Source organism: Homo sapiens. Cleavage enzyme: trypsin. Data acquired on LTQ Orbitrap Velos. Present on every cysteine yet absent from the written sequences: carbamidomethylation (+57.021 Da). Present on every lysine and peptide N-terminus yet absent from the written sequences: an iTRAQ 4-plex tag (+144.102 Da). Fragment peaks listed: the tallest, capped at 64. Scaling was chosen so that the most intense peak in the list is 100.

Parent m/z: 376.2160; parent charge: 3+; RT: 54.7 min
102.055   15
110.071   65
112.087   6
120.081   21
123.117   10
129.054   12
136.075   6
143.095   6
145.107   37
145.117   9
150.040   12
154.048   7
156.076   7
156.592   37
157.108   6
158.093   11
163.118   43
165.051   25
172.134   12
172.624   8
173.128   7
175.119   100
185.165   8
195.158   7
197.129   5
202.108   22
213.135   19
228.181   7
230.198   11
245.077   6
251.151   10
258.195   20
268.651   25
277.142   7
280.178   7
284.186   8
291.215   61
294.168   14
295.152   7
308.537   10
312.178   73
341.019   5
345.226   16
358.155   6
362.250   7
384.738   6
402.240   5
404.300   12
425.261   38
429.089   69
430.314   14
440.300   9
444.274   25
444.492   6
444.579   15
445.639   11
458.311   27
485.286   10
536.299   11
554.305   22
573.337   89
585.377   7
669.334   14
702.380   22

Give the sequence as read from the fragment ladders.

In neutral form, the 3+ precursor at m/z 376.2160 has a mass of 1125.626 Da.

y ladder, starting at 19.018 for water plus a proton, read from the C-terminus:
y1 175.119: +156.101 = R
y2 312.178: +137.059 = H
y3 425.261: +113.083 = L/I
y4 554.305: +129.044 = E
y5 669.334: +115.029 = D
From the final y ion to the whole peptide (MH+): 457.30 = unidentified residues

b ions, from the N-terminus, starting at a proton (1.007):
b1 258.195: +257.188 = L/I with the terminal +144.10
b2 345.226: +87.031 = S
b3 458.311: +113.085 = L/I
b4 573.337: +115.026 = D
b5 702.380: +129.043 = E
Last b ion to whole peptide (MH+, less water): 406.24 = unidentified residues

Peptide matched to the spectrum: LSLDELHR, computed mass 1125.626 Da. The steps do not tell L from I, so the letters chosen there are not shown by the ladders.

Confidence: 0.99
Fragment matches:
* 175.119 = y1
* 312.178 = y2
* 156.592 = y2 2+
* 425.261 = y3
* 213.135 = y3 2+
* 554.305 = y4
* 669.334 = y5
* 258.195 = b1
* 345.226 = b2
* 458.311 = b3
* 573.337 = b4
* 702.380 = b5
* 157.108 = y1-H2O
* 158.093 = y1-NH3
* 294.168 = y2-H2O
* 295.152 = y2-NH3
* 536.299 = y4-H2O
* 268.651 = y4-H2O 2+
* 440.300 = b3-H2O
* 230.198 = a1
* 430.314 = a3
* 245.077 = int. DE
* 251.151 = int. LH
* 358.155 = int. LDE
* 102.055 = immonium E
* 110.071 = immonium H
* 112.087 = immonium R-NH3
* 145.107 = cleaved tag